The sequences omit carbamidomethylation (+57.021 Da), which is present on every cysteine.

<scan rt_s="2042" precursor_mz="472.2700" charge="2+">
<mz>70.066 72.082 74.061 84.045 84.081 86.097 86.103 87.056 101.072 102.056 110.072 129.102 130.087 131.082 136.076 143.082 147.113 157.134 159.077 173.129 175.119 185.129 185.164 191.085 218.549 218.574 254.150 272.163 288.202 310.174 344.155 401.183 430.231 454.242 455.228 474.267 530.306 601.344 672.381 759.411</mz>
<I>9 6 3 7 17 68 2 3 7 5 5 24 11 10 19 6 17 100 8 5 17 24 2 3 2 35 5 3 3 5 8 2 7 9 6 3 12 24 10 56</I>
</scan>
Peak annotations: 175.119: y1, 288.202: y2, 530.306: y4, 601.344: y5, 672.381: y6, 759.411: y7, 185.129: b2, 272.163: b3, 254.150: b3-H2O, 157.134: a2, 131.082: internal SA-CO, 143.082: internal AA, 159.077: internal SA, 344.155: internal SAAN, 84.045: Q-NH3 immonium, 86.097: L/I immonium, 87.056: N immonium, 101.072: Q immonium
ID: AISAANQIR, probability 99%
Mods: none
Molecular formula: C39H70N14O13
Calculated monoisotopic mass: 942.5247 Da
Explained intensity: 65%
Backbone bonds with an ion: 6 of 8
Species: Drosophila melanogaster
Observed mass: 942.525 Da

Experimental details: Sample source (organism): Drosophila melanogaster. Sample conditions: material: flight muscle. Proteins were cut into peptides with trypsin. The fragmentation method was HCD, and the measurements were made on Q Exactive HF.